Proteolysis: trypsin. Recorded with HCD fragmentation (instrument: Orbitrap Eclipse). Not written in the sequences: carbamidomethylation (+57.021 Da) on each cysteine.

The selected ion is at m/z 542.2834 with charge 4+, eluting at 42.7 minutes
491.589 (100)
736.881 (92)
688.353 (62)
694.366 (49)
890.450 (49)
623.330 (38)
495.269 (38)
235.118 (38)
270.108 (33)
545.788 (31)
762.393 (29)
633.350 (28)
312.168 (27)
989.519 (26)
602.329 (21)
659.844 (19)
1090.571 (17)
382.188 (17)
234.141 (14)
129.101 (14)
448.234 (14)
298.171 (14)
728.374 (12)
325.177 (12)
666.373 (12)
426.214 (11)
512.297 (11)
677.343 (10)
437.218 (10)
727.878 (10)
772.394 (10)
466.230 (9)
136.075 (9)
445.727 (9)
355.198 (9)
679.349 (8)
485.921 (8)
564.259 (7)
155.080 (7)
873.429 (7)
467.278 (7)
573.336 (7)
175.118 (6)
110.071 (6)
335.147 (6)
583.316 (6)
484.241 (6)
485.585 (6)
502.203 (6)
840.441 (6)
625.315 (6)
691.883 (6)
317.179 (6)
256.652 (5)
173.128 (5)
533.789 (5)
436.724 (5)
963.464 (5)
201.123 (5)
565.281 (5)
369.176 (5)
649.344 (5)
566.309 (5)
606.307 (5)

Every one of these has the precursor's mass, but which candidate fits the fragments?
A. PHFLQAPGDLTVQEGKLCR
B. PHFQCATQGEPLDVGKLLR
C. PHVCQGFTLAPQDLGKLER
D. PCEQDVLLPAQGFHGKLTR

(A)
A count of matched b and y ions gives 24 for A, 3 for B, 2 for C and 1 for D.

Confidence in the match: high
Labelled peaks: 110.071 imm H; 155.080 int(PG); 173.128 int(TV-CO); 175.118 y(1); 201.123 int(TV); 235.118 b(2); 270.108 int(PGD); 312.168 b(5)^2; 317.179 y(5)^2; 335.147 y(2); 382.188 b(3); 436.724 y(7)-H2O^2; 437.218 y(7)-NH3^2; 445.727 y(7)^2; 448.234 y(3); 467.278 a(4); 484.241 int(PGDLT); 491.589 y(13)^3; 495.269 b(4); 545.788 y(9)^2; 602.329 y(10)^2; 606.307 b(5)-NH3; 623.330 b(5); 633.350 y(5); 659.844 y(11)^2; 666.373 a(6); 677.343 b(6)-NH3; 679.349 y(12)-H2O^2; 688.353 y(12)^2; 694.366 b(6); 727.878 y(13)-H2O^2; 728.374 y(13)-NH3^2; 736.881 y(13)^2; 762.393 y(6); 772.394 y(14)^2; 873.429 y(7)-NH3; 890.450 y(7); 963.464 b(9); 989.519 y(8); 1090.571 y(9)